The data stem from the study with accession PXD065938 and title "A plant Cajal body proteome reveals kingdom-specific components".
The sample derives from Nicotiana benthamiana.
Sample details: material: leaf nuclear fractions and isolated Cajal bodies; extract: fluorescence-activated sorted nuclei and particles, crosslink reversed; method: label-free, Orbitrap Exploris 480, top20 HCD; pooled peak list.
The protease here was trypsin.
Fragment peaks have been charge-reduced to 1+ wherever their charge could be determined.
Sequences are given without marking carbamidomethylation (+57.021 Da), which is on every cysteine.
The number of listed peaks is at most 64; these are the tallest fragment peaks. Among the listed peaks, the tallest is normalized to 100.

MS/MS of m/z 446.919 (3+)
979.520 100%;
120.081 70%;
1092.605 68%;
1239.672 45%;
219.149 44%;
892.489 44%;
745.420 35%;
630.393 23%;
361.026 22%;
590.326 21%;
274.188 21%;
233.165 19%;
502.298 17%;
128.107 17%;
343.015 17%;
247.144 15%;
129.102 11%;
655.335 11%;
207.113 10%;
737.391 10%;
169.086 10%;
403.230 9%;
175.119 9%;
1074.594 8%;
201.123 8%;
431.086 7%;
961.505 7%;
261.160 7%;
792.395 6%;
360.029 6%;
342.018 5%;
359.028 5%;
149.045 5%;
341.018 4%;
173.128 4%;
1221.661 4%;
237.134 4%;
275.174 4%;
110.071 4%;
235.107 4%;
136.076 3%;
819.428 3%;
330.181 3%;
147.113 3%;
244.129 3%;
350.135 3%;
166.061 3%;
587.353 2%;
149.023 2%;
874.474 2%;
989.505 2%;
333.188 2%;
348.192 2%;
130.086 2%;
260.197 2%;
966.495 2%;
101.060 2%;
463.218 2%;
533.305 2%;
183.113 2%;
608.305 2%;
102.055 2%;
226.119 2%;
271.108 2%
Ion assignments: 102.055 imm. E, 120.081 imm. F, 173.128 internal LS-28, 175.119 y1, 183.113 internal LS-18, 201.123 internal LS, 207.113 internal SF-28, 219.149 a2, 233.165 internal FL-28, 235.107 internal SF, 244.129 internal DK, 247.144 b2, 261.160 internal FL, 274.188 y2, 330.181 internal FLS-18, 348.192 internal FLS, 350.135 internal SFD, 403.230 y3, 463.218 internal LSFD, 502.298 y4, 630.393 y5, 745.420 y6, 874.474 y7-18, 892.489 y7, 961.505 y8-18, 979.520 y8, 1074.594 y9-18, 1092.605 y9, 1221.661 y10-18, 1239.672 y10
Interpretation: VFLSFDKVEVR 99%
Mods: none
Share of listed intensity explained: 74%
Precursor neutral mass: 1337.735 Da